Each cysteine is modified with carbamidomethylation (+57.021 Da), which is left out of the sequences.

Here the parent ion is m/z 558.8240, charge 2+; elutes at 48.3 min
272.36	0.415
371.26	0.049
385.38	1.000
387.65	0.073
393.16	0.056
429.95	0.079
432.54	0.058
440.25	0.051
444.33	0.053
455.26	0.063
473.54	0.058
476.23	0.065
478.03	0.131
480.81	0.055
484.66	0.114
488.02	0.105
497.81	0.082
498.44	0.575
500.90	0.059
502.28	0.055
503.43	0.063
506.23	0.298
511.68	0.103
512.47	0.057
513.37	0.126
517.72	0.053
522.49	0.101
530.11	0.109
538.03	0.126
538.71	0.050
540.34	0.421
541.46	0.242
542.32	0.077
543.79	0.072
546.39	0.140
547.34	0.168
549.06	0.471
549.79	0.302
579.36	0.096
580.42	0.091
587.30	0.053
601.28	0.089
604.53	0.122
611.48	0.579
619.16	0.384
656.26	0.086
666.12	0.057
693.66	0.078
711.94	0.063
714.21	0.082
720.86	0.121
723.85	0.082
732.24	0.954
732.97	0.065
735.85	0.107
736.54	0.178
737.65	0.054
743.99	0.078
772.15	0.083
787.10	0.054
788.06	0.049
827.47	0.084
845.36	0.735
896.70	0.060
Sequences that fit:
1) GYDGLLIIPR	99%
Calculated monoisotopic mass: 1115.6339 Da
Precursor mass error: -0.4 ppm
Bond coverage: 6 of 9
Termini: one end was not made by the enzyme
Residues whose order the peaks leave open: G1-Y2, D3-G4, P9-R10
Identified fragments: 272.36 = y2, 385.38 = y3, 393.16 = b4, 498.44 = y4, 506.23 = b5, 549.79 = prec-H2O²⁺, 601.28 = b6-H2O, 611.48 = y5, 619.16 = b6, 732.24 = b7, 827.47 = b8-H2O, 845.36 = b8, 896.70 = y8

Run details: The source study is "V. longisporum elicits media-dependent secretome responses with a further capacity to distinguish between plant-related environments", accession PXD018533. Organism of origin: Verticillium longisporum. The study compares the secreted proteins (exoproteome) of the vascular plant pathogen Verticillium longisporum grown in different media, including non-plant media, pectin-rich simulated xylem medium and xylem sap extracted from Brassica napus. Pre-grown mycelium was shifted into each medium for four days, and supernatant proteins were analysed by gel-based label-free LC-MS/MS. Sample details: strain: Vl43; material: culture supernatant (exoproteome); medium: simulated xylem medium; time: 4 days in test medium after 4 days pre-culture. Proteins were digested with trypsin. Mass spectrometer LTQ Orbitrap Velos, fragmentation CID. Fragment masses are of low resolution, good to about 0.5 m/z.